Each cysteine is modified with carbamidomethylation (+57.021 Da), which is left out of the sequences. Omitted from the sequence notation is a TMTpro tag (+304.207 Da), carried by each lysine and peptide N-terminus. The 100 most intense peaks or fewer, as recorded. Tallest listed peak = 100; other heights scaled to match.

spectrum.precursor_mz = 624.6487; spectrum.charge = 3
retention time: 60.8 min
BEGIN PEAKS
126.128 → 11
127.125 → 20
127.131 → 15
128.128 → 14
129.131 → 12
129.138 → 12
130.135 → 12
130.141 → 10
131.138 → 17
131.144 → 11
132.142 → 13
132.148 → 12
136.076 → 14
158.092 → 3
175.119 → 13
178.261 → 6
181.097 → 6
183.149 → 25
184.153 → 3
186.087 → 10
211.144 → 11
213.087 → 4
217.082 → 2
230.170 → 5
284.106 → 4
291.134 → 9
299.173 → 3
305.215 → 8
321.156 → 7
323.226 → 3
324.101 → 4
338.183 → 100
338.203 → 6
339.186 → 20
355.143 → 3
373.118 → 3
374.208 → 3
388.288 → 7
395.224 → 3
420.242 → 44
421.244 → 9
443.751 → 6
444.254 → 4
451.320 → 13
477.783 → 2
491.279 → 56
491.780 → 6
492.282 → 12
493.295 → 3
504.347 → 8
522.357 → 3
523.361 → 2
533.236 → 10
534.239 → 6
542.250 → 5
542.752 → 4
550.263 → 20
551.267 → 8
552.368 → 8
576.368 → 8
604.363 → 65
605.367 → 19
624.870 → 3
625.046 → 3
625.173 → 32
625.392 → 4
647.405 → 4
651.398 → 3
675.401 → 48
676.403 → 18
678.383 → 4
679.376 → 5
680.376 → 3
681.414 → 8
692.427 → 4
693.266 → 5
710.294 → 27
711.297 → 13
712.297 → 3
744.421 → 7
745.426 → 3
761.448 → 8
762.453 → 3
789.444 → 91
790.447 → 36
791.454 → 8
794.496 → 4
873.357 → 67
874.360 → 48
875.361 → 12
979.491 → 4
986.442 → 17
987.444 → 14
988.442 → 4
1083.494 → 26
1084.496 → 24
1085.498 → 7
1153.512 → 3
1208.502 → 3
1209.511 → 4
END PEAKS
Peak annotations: 175.119 [y1 +R], 338.183 [y2 +Y], 550.263 [y4 +PD], 710.294 [y5 +C], 873.357 [y6 +Y], 986.442 [y7 +L], 1083.494 [y8 +P], 542.250 [y8^2+], 420.242 [b1 +N(deam)], 491.279 [b2 +A], 604.363 [b3 +L], 675.401 [b4 +A], 789.444 [b5 +N], 158.092 [y1-NH3], 321.156 [y2-NH3], 533.236 [y4-NH3], 693.266 [y5-NH3], 576.368 [a3], 647.405 [a4], 761.448 [a5], 183.149 [int(PL-CO)], 186.087 [int(AN)], 211.144 [int(PL)], 213.087 [int(PD)], 299.173 [int(LAN)], 324.101 [int(YC)], 373.118 [int(CPD)], 374.208 [int(PLY)], 534.239 [int(PLYC)], 136.076 [imm(Y)], 305.215 [whole tag], 126.128 [reporter ion], 127.125 [reporter ion], 127.131 [reporter ion], 128.128 [reporter ion], 129.131 [reporter ion], 129.138 [reporter ion], 130.135 [reporter ion], 130.141 [reporter ion], 131.138 [reporter ion], 131.144 [reporter ion], 132.142 [reporter ion], 132.148 [reporter ion], 184.153 [int(PL-CO) M+1], 339.186 [y2 M+1], 421.244 [b1 M+1], 492.282 [b2 M+1], 542.752 [y8^2+ M+1], 551.267 [y4 M+1], 605.367 [b3 M+1], 676.403 [b4 M+1], 711.297 [y5 M+1], 712.297 [y5 M+2], 762.453 [a5 M+1], 790.447 [b5 M+1], 791.454 [b5 M+2], 874.360 [y6 M+1], 875.361 [y6 M+2], 987.444 [y7 M+1], 988.442 [y7 M+2], 1084.496 [y8 M+1], 1085.498 [y8 M+2]
Proposed sequence: N(deam)ALANPLYCPDYR
Confidence: 99%
Modifications: deamidation on N1; Molecular formula: C77[13C]7H127N19[15N]2O25S; Monoisotopic mass: 1870.9208 Da; Mass error: +1.8 ppm; Matched intensity: 85%; Source protein: Cytochrome b-c1 complex subunit 2, mitochondrial (Uqcrc2, Q9DB77); Protein positions: 184-196; Precursor neutral mass: 1870.924 Da

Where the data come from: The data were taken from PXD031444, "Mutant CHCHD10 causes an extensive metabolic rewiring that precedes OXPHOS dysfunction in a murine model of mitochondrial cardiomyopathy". The sample is from Mus musculus. Conditions of this sample: material: heart. Protease for the digest: trypsin. Instrument used: Orbitrap Fusion Lumos. Fragmentation used: HCD.